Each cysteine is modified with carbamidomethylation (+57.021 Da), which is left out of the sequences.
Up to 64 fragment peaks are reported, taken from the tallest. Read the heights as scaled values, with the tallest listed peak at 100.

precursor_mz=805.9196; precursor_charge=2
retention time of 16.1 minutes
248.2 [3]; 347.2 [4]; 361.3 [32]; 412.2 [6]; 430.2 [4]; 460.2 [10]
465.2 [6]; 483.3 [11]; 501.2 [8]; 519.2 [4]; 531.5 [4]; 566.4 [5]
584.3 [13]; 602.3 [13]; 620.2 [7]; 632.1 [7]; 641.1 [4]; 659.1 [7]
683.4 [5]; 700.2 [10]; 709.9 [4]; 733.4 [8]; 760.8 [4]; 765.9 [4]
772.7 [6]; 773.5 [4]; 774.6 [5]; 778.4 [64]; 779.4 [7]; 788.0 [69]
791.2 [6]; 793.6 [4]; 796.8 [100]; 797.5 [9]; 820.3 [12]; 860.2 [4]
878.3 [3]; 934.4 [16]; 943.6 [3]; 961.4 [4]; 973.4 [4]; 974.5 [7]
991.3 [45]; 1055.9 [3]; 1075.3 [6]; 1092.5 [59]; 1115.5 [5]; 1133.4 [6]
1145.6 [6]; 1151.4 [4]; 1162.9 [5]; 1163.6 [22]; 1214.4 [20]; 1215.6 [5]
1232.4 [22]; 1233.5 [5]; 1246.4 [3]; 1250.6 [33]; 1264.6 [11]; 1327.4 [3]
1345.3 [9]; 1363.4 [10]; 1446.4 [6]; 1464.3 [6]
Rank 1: SSATTATGNSTTAVLTK [99%]
Mass error: +5.4 ppm | Explained intensity: 60% | Bonds covered: 11 of 16 | From protein: Lipoprotein (lp_0473, F9UKV7) | Location: 35-51 | Neutral mass: 1609.825 Da | Termini: one end was not made by the enzyme | Order not shown by the fragments: S1-A3, T11-A13, T16-K17
Interpreted peaks: 796.8 p-H2O^2+, 1092.5 y11, 991.3 y10, 1250.6 b14, 361.3 y3, 1232.4 b14-H2O, 1163.6 y12, 934.4 y9, 602.3 b7-H2O, 820.3 y8, 1264.6 y13, 1363.4 b15, 460.2 y4, 501.2 b6-H2O, 733.4 y7, 620.2 b7, 659.1 b8-H2O, 974.5 y10-NH3, 791.2 b9, 1145.6 y12-H2O, 1133.4 b13-H2O, 683.4 y14^2+, 860.2 b10-H2O, 519.2 b6, 430.2 b5-H2O, 973.4 y10-H2O, 961.4 b11-H2O, 1151.4 b13, 347.2 b4, 878.3 b10, 248.2 y2

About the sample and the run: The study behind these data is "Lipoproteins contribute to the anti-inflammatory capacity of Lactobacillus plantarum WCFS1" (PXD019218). The sample material stems from Lactiplantibacillus plantarum WCFS1. Digested with trypsin. Acquisition details: instrument LTQ Orbitrap, fragmentation CID. Fragments were measured at unit resolution, so match them within 0.5 m/z.